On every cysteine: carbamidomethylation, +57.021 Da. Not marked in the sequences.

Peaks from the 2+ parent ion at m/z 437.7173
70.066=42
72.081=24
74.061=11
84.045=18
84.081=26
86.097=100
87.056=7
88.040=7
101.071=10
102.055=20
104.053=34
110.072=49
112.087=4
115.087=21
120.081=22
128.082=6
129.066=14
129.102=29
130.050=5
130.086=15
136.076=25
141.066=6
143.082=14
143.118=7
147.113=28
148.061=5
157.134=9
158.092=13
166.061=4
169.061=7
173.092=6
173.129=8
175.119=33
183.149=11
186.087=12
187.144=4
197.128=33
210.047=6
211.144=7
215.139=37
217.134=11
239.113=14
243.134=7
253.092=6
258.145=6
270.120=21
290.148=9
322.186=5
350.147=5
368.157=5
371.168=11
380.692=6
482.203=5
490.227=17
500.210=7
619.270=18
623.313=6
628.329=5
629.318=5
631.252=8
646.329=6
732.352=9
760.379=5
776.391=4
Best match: AALEAEDR
Probability correct: 90%
Lower-ranked matches: AAIEAEDR [5%]
Mass alone cannot separate the I and L versions.
Modified residues: none
Monoisotopic mass: 873.4192 Da
Bonds covered: 5 of 7
Order taken from the database: A5-E6
Peak identities for the leading candidate:
  175.119 y1
  290.148 y2
  490.227 y4
  619.270 y5
  732.352 y6
  143.082 b2
  158.092 y1-NH3
  115.087 a2
  84.045 imm E-H2O
  86.097 imm L/I
  88.040 imm D
  102.055 imm E
  112.087 imm R-NH3

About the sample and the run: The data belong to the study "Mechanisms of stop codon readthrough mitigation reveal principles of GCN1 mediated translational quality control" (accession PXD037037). The study's record names Caenorhabditis elegans and Homo sapiens. The digestion used trypsin. Run on Q Exactive HF, fragmented with HCD.